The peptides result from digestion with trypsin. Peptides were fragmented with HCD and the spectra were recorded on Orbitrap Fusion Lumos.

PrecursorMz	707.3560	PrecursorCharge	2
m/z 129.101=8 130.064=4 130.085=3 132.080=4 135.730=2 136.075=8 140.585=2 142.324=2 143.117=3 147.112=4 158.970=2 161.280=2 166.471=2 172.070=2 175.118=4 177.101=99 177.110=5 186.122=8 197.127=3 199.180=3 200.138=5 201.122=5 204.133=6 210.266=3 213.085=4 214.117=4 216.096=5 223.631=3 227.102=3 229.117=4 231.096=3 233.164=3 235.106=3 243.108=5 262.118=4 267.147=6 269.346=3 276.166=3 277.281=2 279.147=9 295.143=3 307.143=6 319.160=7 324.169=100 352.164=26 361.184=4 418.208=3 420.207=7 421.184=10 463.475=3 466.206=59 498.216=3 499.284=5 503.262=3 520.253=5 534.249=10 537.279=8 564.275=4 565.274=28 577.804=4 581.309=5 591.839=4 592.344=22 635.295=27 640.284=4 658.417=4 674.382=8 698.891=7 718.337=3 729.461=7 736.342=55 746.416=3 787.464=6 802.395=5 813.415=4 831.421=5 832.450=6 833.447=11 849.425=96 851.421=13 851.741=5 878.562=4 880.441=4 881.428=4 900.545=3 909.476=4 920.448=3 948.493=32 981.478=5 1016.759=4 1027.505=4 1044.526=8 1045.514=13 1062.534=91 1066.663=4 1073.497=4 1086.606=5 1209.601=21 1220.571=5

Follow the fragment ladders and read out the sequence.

The precursor appears at m/z 707.3560 with charge 2+; its neutral mass is 1412.697 Da.

Here is the y series, read from the C-terminus and starting from water plus a proton (19.018):
y1 147.112: +128.094 = K
y2 204.133: +57.021 = G
y3 319.160: +115.027 = D
y4 420.207: +101.047 = T
y5 534.249: +114.042 = N
y6 635.295: +101.046 = T
y7 736.342: +101.047 = T
y8 849.425: +113.083 = L/I
y9 948.493: +99.068 = V
y10 1062.534: +114.041 = N
y11 1209.601: +147.067 = F
Delta mass, final y ion to intact peptide (MH+): 204.10 = F with the terminal +57.02

b series read N-terminus first; origin at a proton (1.007):
b 352.164: +351.157 = an unassigned stretch
b 466.206: +114.042 = N
b 565.274: +99.068 = V

The match is the peptide (+57.02)-FFNVLTTNTDGK. Its calculated mass is 1412.694 Da. The ladders do not distinguish L from I.

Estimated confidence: high, 85%
Peak annotations: 324.169 [a_2], 177.101 [a_1], 849.425 [y_8], 1062.534 [y_10], 466.206 [b_3], 736.342 [y_7], 948.493 [y_9], 565.274 [b_4], 635.295 [y_6], 352.164 [b_2], 1209.601 [y_11], 1045.514 [y_10-NH3], 534.249 [y_5], 1044.526 [y_10-H2O], 186.122 [y_2-H2O], 537.279 [a_4], 129.101 [y_1-H2O], 420.207 [y_4], 319.160 [y_3], 204.133 [y_2], 831.421 [y_8-H2O], 216.096 [int. TN], 147.112 [y_1], 262.118 [int. FN], 214.117 [int. NV], 361.184 [int. FNV], 718.337 [y_7-H2O], 130.085 [y_1-NH3]